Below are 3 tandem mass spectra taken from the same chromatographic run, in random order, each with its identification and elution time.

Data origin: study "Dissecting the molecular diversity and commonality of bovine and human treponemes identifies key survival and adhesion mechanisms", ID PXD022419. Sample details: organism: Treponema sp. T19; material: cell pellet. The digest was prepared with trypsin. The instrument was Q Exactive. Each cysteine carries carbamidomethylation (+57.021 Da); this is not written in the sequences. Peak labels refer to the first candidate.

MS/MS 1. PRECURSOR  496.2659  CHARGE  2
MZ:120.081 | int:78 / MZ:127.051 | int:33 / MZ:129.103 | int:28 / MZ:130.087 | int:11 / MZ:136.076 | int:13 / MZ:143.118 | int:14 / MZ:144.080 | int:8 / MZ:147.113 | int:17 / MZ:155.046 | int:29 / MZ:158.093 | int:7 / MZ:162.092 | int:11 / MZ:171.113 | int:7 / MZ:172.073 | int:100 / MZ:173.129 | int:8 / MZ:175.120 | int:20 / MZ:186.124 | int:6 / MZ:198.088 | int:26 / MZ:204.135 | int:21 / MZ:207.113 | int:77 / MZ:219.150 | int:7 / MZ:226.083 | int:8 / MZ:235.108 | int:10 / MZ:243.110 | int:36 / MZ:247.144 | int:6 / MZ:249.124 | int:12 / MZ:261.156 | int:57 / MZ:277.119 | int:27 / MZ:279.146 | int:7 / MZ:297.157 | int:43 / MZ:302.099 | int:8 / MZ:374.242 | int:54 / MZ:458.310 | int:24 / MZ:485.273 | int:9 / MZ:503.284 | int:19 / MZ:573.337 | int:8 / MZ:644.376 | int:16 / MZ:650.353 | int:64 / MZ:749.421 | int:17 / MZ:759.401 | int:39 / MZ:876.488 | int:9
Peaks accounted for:
- y1+, 147.11
- y2+, 204.14
- y3+, 261.16
- y4+, 374.24
- y5+, 503.28
- y6+, 650.35
- y7+, 749.42
- b2+, 172.07
- b3+, 243.11
- y1-H2O+, 129.10
- y1-NH3+, 130.09
- y2-H2O+, 186.12
- y5-H2O+, 485.27
- b2-NH3+, 155.05
- b3-NH3+, 226.08
- internal AV-CO, 143.12
- internal AV, 171.11
- internal VF-CO, 219.15
- internal VF, 247.14
- internal FE-CO, 249.12
- internal FE, 277.12
- imm F, 120.08
Possible peptides:
1) GNAVFELGGK [0.99]
Recorded at 42.4 min

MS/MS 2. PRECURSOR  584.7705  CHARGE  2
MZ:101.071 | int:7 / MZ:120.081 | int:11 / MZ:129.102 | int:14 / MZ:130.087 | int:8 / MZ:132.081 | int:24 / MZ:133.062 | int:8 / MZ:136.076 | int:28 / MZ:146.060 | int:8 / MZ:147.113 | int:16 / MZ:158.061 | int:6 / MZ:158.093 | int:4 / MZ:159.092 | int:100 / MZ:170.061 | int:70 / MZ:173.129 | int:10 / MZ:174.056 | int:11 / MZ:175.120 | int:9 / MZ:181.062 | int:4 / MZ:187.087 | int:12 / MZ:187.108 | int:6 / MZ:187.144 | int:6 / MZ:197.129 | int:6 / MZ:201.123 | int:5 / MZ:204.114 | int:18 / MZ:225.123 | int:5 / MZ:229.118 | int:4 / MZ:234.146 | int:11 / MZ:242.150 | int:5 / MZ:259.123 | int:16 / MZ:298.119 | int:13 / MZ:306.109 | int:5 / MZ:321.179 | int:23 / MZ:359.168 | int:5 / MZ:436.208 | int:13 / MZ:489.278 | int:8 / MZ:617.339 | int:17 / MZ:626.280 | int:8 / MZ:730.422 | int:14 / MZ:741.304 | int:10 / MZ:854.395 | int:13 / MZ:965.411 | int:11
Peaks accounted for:
- y1+, 147.11
- y2+, 234.15
- y3+, 321.18
- y4+, 436.21
- y5+, 626.28
- y6+, 741.30
- y7+, 854.40
- y1-H2O+, 129.10
- y1-NH3+, 130.09
- b2-NH3+, 298.12
- imm Q, 101.07
- imm W, 159.09
Possible peptides:
1) WQLDW[+3.9949]DSSK [0.90]
Recorded at 52.4 min

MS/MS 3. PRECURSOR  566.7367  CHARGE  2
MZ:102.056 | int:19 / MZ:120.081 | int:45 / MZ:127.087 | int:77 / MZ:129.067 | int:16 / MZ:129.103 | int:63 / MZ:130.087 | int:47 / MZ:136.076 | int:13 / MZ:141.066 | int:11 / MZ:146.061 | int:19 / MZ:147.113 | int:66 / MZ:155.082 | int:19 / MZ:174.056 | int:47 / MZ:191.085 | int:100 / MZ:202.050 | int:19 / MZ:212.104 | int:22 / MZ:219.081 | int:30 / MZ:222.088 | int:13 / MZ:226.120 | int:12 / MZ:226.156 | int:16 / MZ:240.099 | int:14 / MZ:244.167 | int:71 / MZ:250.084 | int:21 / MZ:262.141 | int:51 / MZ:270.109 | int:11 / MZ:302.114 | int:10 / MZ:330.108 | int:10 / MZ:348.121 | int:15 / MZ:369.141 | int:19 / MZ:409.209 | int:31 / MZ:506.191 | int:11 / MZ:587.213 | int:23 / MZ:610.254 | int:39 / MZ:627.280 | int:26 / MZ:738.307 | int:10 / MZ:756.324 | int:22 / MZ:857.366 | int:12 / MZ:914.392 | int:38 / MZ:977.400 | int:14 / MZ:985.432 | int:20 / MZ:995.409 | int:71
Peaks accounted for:
- y1+, 147.11
- y2+, 262.14
- y3+, 409.21
- y4+, 627.28
- y5+, 756.32
- y6+, 857.37
- y7+, 914.39
- y8+, 985.43
- b2+, 219.08
- b5+, 506.19
- y1-H2O+, 129.10
- y1-NH3+, 130.09
- y4-NH3+, 610.25
- y5-H2O+, 738.31
- b2-CH4SO+, 155.08
- b3-CH4SO+, 212.10
- a2+, 191.09
- internal AG, 129.07
- internal EW[+31.9898]-H2O, 330.11
- internal EW[+31.9898], 348.12
- imm E, 102.06
- imm F, 120.08
Possible peptides:
1) M[+15.9949]AGTEW[+31.9898]FDK [0.90]
Recorded at 37.4 min